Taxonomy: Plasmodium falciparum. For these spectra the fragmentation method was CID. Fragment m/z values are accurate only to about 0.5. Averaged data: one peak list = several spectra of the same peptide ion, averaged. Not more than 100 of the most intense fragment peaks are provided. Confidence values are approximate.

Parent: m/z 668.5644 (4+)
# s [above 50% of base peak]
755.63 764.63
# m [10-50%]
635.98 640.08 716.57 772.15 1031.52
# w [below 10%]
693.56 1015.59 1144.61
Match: SPVLYENNNIENVS[Phospho]DDDKNKRK, probability 30% / S[Phospho]PVLYENNNIENVSDDDKNKRK, probability 30%
Marked peaks (first sequence): 764.63 (y12++), 772.15 (y13-H3PO4++), 1031.52 (b9+), 1144.61 (b10+)